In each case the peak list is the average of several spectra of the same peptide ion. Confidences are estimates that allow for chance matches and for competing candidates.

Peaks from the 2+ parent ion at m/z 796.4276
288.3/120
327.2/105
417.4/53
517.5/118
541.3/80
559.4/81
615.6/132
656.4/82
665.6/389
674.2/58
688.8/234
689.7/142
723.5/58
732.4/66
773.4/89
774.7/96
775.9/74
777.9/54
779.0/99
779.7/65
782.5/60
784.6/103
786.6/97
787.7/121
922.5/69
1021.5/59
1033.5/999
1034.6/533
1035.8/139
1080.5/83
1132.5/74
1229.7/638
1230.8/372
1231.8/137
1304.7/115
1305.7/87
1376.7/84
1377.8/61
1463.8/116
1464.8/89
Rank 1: KSFPVPYNLEELR (0.99)
Molecular formula: C74H114N18O21
Calculated mass: 1590.8406 Da
Backbone bonds with an ion: 9 of 12
Taxon: Rattus norvegicus
Order not shown by the fragments: N8-E10, L12-R13
Assignments:
mz,ion
288.3,y2
417.4,y3
517.5,y8(2+)
541.3,b5-18
559.4,b5
615.6,y10(2+)
656.4,b6
688.8,y11(2+)
723.5,y12-18(2+)
732.4,y12(2+)
773.4,y6
787.7,precursor-18(2+)
1033.5,y8
1034.6,y8 M+1
1132.5,y9
1229.7,y10
1230.8,y10 M+1
1304.7,b11
1305.7,b11 M+1
1376.7,y11
1377.8,y11 M+1
1463.8,y12
1464.8,y12 M+1

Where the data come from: The sample originates from Rattus norvegicus. The spectra were recorded with CID fragmentation. Fragment m/z values are accurate only to about 0.5.